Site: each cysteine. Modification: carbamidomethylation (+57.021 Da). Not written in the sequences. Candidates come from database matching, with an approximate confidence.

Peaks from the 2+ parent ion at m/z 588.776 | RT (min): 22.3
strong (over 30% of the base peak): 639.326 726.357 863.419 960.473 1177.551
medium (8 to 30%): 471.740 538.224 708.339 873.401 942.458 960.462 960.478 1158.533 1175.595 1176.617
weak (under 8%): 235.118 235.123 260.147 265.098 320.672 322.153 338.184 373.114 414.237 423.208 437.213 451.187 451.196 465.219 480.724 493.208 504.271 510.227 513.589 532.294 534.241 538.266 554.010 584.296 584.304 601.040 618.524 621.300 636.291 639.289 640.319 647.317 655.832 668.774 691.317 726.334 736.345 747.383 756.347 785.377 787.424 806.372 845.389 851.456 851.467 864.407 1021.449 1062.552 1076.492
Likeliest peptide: TDPHSPGYFR
Confidence in the match: 90%
Competing matches: none in contention
PTMs: none | Elemental formula: C53H73N15O16 | Calculated monoisotopic mass: 1175.5360 Da | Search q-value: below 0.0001 | Observed mass: 1175.537 Da | Order not shown by the fragments: T1-D2, P6-R10
Fragment annotation:
y(5): 639.326
y(6): 726.357
y(7): 863.419
y(8): 960.473
b(4): 451.196
b(5): 538.224
y(7)-H2O++: 423.208
y(8)-H2O: 942.458
y(8)-H2O++: 471.740
int PH: 235.118
int PHS: 322.153
int PHSPGY: 639.289

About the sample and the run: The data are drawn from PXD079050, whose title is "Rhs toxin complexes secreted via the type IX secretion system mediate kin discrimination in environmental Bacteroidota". The sample was sourced from Chryseobacterium nematophagum. Experimental condition: material: culture supernatant (secreted proteins); time: overnight culture; extract: TCA precipitation. Protease for the digest: trypsin. The instrument in this experiment was timsTOF HT.